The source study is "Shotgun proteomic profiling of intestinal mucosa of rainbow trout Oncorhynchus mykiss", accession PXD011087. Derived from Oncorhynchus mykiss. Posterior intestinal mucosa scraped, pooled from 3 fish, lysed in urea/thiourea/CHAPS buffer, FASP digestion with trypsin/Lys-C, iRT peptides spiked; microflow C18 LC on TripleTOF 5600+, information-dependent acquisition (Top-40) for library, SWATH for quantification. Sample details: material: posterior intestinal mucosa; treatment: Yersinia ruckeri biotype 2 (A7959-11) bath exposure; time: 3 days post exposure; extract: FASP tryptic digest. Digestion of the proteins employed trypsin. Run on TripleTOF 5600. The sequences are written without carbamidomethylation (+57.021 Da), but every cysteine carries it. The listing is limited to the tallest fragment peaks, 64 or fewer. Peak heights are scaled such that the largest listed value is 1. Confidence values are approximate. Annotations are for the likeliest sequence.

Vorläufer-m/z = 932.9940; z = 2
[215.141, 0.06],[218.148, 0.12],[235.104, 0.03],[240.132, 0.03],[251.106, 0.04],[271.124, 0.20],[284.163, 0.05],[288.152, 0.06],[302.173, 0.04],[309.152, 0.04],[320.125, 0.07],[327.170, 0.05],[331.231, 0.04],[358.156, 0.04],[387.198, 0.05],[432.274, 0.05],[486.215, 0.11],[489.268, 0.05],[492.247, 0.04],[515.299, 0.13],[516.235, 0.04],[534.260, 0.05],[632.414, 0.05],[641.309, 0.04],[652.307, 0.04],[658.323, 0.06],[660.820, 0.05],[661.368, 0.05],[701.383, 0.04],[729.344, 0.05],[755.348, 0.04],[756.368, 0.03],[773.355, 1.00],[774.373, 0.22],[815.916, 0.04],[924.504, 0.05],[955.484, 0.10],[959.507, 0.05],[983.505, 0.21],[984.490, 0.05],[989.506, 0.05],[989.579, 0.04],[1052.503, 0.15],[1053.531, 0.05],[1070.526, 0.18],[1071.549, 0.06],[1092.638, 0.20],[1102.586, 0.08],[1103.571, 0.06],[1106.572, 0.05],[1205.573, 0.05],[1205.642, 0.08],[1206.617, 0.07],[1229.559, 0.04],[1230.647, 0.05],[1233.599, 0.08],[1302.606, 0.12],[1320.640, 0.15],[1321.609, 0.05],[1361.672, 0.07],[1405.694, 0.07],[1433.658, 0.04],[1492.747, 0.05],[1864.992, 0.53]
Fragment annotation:
y2 +AK	218.148
y3 +I	331.231
y4 +T	432.274
y10	1092.638
b2 +MR	288.152
b6	658.323
b7 +D	773.355
b9 +PL	983.505
b9^2	492.247
b10 +S	1070.526
b11 +Y	1233.599
b12 +S	1320.640
b12^2	660.820
b2-NH3	271.124
b6-NH3	641.309
b7-H2O	755.348
b10-H2O	1052.503
b12-H2O	1302.606
b12-NH3^2	652.307
b15-NH3^2	815.916
internal SIT	302.173
internal PTATD	486.215
Likeliest peptide: MRPTATDPLSYSITIAK [almost certain, 99%]
Calculated mass: 1863.9764 Da | Error: -1.6 ppm | Share of listed intensity explained: 51% | Bond coverage: 10 of 16 | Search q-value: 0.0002 | Protein: Profilin (PROF1, C1BHQ1) | Protein positions: 92-108 | Species: Oncorhynchus mykiss | Order not fixed by the main ion series: M1-R2, P3-T6, P8-L9, A16-K17